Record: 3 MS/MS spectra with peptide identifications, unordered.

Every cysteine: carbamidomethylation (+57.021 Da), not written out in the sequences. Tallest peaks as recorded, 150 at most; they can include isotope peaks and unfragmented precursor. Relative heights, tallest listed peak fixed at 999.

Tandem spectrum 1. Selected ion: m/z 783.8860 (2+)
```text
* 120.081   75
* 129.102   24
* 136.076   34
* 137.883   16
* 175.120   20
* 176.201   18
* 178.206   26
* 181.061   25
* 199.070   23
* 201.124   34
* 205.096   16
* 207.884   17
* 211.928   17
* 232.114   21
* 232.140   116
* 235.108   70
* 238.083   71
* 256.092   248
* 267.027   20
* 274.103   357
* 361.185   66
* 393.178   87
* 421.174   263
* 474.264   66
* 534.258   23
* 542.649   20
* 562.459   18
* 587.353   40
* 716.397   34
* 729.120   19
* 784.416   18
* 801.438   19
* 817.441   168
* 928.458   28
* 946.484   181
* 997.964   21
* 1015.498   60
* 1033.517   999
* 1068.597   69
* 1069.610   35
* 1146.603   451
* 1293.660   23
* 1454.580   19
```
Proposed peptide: [+42.0106]-SSGFISETEILEGR (99%)
Taxon: Trichoplusia ni
Annotation: y9 at 1033.517, y10 at 1146.603, b3 at 274.103, b4 at 421.174, b3-H2O at 256.092, y8 at 946.484, y7 at 817.441, y2 at 232.140, a4 at 393.178, imm(F) at 120.081, y4 at 474.264, y3 at 361.185, y9-H2O at 1015.498, y5 at 587.353, y6 at 716.397, IS internal at 201.124, y11 at 1293.660, b5 at 534.258, b2-H2O at 199.070, y1 at 175.120, GF internal at 205.096

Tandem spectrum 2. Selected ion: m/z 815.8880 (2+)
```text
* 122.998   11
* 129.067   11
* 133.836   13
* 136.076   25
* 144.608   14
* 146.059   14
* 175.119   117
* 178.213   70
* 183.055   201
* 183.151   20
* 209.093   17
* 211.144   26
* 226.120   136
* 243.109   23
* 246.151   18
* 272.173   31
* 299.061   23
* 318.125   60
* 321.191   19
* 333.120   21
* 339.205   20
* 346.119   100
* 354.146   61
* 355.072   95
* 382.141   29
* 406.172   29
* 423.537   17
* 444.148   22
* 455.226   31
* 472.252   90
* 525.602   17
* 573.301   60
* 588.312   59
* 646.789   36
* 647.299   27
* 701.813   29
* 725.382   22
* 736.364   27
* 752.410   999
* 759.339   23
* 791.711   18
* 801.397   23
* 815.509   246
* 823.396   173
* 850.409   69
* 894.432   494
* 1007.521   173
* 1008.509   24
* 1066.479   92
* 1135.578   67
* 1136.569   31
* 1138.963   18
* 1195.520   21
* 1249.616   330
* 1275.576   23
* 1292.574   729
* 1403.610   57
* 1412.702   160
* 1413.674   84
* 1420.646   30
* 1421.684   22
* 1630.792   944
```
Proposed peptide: IPQPESEFDNEAVR (99%)
Taxon: Trichoplusia ni
Annotation: y11 at 1292.574, y1 at 175.119, y9 at 1066.479, y7 at 850.409, y5 at 588.312, y12-NH3 at 1403.610, y11²⁺ at 646.789, y12 at 1420.646, y12-H2O²⁺ at 701.813, b2 at 211.144, y13²⁺ at 759.339, y10 at 1195.520, a2 at 183.151, b3 at 339.205, b3-H2O at 321.191

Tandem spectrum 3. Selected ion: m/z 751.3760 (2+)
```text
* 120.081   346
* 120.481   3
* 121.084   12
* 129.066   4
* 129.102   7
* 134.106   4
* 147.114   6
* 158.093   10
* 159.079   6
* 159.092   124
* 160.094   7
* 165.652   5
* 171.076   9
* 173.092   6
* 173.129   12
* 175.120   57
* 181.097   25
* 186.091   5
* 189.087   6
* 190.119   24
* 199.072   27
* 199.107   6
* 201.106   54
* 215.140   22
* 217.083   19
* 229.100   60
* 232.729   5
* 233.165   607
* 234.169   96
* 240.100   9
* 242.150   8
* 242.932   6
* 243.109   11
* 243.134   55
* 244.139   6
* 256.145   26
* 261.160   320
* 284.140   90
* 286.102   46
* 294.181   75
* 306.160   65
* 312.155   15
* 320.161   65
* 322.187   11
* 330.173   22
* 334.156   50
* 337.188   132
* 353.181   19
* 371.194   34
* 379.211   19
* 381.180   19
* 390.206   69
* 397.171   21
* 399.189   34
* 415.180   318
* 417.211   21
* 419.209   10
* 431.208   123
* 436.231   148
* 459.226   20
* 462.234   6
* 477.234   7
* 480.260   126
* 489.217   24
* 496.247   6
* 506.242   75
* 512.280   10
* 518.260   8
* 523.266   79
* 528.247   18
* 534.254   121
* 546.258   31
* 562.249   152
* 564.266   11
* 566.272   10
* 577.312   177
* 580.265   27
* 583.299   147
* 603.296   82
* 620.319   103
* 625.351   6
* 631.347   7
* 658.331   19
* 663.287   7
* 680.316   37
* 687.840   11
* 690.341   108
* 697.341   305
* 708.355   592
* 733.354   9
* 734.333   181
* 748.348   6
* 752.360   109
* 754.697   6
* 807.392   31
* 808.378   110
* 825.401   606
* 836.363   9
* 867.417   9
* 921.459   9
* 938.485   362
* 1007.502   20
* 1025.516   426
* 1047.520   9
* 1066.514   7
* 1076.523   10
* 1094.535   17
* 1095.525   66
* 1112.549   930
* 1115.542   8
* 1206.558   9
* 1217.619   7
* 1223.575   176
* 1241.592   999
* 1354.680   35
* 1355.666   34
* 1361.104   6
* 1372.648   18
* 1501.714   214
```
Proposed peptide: FLESSIQNFGGFR (99%)
Taxon: Trichoplusia ni
Annotation: y11 at 1241.592, y10 at 1112.549, a2 at 233.165, y7 at 825.401, y9 at 1025.516, y8 at 938.485, imm(F) at 120.081, b2 at 261.160, y6 at 697.341, y11-H2O at 1223.575, y4 at 436.231, y5 at 583.299, y7-NH3 at 808.378, a2 iso1 at 234.169, b3 at 390.206, y10-NH3 at 1095.525, y1 at 175.120, LE internal at 243.134, y6-NH3 at 680.316, y12 at 1354.680, b5-H2O at 546.258, ES-H2O internal at 199.072, LE-CO internal at 215.140, b4-H2O at 459.226, y9-H2O at 1007.502, y3 at 379.211, ES internal at 217.083, y10-H2O at 1094.535, imm(F) iso1 at 121.084, b5 at 564.266, y2 at 322.187, QN internal at 243.109, y4-NH3 at 419.209, y1-NH3 at 158.093, y5-NH3 at 566.272, y8-NH3 at 921.459, IQ internal at 242.150, b4 at 477.234, b9 at 1066.514, ES-CO internal at 189.087, LE internal iso1 at 244.139

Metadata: Organisms in this study: Spodoptera frugiperda and Trichoplusia ni. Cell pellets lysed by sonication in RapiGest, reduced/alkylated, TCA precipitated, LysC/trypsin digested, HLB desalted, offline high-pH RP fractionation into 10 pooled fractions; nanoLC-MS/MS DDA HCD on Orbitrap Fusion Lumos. Digested with trypsin. Note that fragments of known charge are reported as if singly charged.